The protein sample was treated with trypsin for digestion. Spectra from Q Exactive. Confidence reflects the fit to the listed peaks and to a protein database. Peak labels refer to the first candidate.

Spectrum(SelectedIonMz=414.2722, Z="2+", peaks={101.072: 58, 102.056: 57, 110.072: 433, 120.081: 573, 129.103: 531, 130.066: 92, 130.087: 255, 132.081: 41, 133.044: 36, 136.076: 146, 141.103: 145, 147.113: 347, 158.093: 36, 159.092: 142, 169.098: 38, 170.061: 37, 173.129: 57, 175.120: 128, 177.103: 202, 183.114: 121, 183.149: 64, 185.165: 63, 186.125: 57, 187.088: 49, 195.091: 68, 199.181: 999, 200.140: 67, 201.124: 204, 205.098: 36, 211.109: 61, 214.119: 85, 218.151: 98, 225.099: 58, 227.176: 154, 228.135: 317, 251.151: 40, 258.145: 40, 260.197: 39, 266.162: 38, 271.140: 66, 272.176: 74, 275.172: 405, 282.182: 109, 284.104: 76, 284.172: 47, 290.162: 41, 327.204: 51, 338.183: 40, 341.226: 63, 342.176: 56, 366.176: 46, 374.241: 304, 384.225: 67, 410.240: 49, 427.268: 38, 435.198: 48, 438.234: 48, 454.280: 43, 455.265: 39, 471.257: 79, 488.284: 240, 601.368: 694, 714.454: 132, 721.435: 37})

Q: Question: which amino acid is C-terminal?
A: Lysine, i.e. K.

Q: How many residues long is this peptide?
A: Number of residues: 8.

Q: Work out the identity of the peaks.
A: [(147.113, "y(1)"), (218.151, "y(2)"), (275.172, "y(3)"), (374.241, "y(4)"), (488.284, "y(5)"), (601.368, "y(6)"), (714.454, "y(7)"), (227.176, "b(2)"), (129.103, "y(1)-18"), (130.087, "y(1)-17"), (200.140, "y(2)-18"), (201.124, "y(2)-17"), (258.145, "y(3)-17"), (471.257, "y(5)-17"), (199.181, "a(2)"), (186.125, "NV-28 internal"), (214.119, "NV internal"), (228.135, "LN internal"), (271.140, "NVG internal"), (327.204, "LNV internal"), (342.176, "NVGA internal"), (384.225, "LNVG internal")]

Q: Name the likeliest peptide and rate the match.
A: LILNVGAK
Estimated confidence: very high
Other candidates: none in contention

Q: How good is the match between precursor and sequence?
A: The m/z should be 414.2711 in theory, so the error is +2.7 ppm.

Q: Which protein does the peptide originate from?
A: Guanine nucleotide-exchange factor SEC12 (NCU00379, Q7RYT0), residues 594 to 601.

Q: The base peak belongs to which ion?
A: The ion a(2) accounts for m/z 199.181: the first 2 residues (LI), charge 1+, minus CO.

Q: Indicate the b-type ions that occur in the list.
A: b2.